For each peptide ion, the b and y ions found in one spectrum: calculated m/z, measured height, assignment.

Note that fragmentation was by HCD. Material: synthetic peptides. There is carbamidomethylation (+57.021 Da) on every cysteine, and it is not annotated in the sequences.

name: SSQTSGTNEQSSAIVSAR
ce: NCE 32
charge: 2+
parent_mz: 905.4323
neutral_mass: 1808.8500
mz_values: [175.071, 175.119, 246.156, 303.130, 333.188, 404.178, 432.257, 491.210, 545.341, 548.231, 616.378, 649.279, 703.410, 703.847, 754.371, 763.322, 790.442, 818.400, 892.364, 918.500, 1020.423, 1047.543, 1107.455, 1161.586, 1194.487, 1262.634, 1265.524, 1319.655, 1406.687, 1507.735]
intensity_values: [7, 21, 16, 15, 100, 24, 79, 5, 35, 2, 24, 4, 39, 2, 1, 2, 78, 3, 6, 70, 2, 50, 1, 63, 1, 31, 1, 86, 74, 36]
ann: ["b2", "y1", "y2", "b3", "y3", "b4", "y4", "b5", "y5", "b6", "y6", "b7", "y7", "y14^2+", "y15^2+", "b8", "y8", "y16^2+", "b9", "y9", "b10", "y10", "b11", "y11", "b12", "y12", "b13", "y13", "y14", "y15"]

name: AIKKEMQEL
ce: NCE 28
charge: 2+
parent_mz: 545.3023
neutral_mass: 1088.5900
mz_values: [132.102, 185.128, 261.145, 415.234, 441.318, 453.242, 479.755, 509.784, 570.361, 701.401, 777.381, 829.460, 905.476, 958.503]
intensity_values: [27, 41, 17, 9, 7, 67, 79, 21, 10, 25, 48, 40, 100, 20]
ann: ["y1", "b2", "y2", "b7^2+", "b4", "y7^2+", "b8^2+", "y8^2+", "b5", "b6", "y6", "b7", "y7", "b8"]

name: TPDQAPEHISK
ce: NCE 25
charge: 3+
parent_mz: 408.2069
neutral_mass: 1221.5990
mz_values: [147.113, 199.108, 234.145, 242.648, 314.135, 347.229, 355.695, 391.214, 438.696, 442.193, 455.243, 484.288, 495.238, 512.757, 538.754, 561.283, 613.330, 710.383, 739.326, 781.420, 876.385, 1024.506]
intensity_values: [14, 22, 21, 18, 7, 17, 32, 20, 14, 16, 11, 20, 13, 49, 6, 100, 8, 60, 5, 25, 2, 6]
ann: ["y1", "b2", "y2", "y4^2+", "b3", "y3", "y6^2+", "y7^2+", "b8^2+", "b4", "y8^2+", "y4", "b9^2+", "y9^2+", "b10^2+", "y10^2+", "y5", "y6", "b7", "y7", "b8", "y9"]

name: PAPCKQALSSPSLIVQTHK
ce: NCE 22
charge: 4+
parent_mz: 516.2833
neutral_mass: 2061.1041
mz_values: [147.113, 169.097, 306.677, 341.671, 363.219, 377.189, 385.219, 426.181, 433.731, 503.619, 513.278, 520.763, 554.276, 555.319, 569.290, 598.835, 612.346, 612.806, 632.012, 639.340, 655.691, 669.348, 682.334, 690.896, 725.430, 725.890]
intensity_values: [4, 22, 5, 2, 6, 4, 2, 2, 3, 3, 12, 3, 4, 4, 2, 12, 22, 14, 100, 8, 9, 15, 3, 7, 7, 5]
ann: ["y1", "b2", "y5^2+", "b6^2+", "y6^2+", "b7^2+", "y3", "b4", "b8^2+", "y14^3+", "y4", "b10^2+", "b5", "y10^2+", "b11^2+", "y11^2+", "y5", "b12^2+", "y17^3+", "b18^3+", "y18^3+", "b13^2+", "b6", "y13^2+", "y6", "b14^2+"]

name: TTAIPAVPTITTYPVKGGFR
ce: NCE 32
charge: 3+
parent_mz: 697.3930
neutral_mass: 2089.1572
mz_values: [175.119, 203.103, 274.140, 387.224, 436.230, 563.306, 564.325, 619.848, 670.372, 718.898, 760.446, 768.433, 852.478, 852.483, 923.510, 1024.557, 1125.605, 1238.689, 1339.737, 1436.790]
intensity_values: [19, 17, 61, 10, 8, 5, 4, 7, 13, 100, 27, 10, 40, 40, 11, 12, 21, 5, 5, 42]
ann: ["y1", "b2", "b3", "b4", "y4", "y10^2+", "y5", "y11^2+", "y12^2+", "y13^2+", "y7", "y14^2+", "y16^2+", "b9", "y8", "y9", "y10", "y11", "y12", "y13"]